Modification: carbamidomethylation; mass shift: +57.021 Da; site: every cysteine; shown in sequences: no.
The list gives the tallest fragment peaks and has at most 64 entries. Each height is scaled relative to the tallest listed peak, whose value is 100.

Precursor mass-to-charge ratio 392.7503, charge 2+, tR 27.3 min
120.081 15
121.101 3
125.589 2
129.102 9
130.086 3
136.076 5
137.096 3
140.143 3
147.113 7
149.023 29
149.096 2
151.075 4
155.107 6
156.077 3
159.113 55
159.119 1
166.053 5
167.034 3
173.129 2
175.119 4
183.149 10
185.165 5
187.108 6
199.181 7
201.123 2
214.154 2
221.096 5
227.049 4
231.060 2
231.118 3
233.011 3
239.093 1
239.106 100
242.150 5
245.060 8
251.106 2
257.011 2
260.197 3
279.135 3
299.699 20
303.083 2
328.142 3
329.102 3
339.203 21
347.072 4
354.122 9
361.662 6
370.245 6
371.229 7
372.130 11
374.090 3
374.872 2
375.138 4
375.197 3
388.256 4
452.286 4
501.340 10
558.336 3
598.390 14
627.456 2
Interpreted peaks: 129.102 y1-18; 130.086 y1-17; 147.113 y1; 159.113 a2; 187.108 b2; 260.197 y2; 299.699 y5^2; 339.203 int. PIQ; 370.245 y3-18; 371.229 y3-17; 388.256 y3; 452.286 int. PIQI; 501.340 y4; 598.390 y5
Proposed peptide: SVPIQIK (confidence 0.98)
PTMs: none
Chemical formula: C36H65N9O10
Mass error: +0.8 ppm
Cleavages seen: 5 of 6
Precursor neutral mass: 783.486 Da
Specificity: one end was not made by the enzyme
Residues whose order the peaks leave open: S1-V2

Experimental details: In terms of species, the sample is from Homo sapiens. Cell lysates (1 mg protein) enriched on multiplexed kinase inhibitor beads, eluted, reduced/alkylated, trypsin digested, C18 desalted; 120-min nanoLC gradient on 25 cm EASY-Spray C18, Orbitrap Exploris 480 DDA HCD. Experimental condition: strain: SMS-CTR; material: rhabdomyosarcoma cell line; genotype: HRAS Q61K mutant; extract: multiplexed kinase inhibitor bead enrichment. enzyme=trypsin. Fragmentation technique: HCD.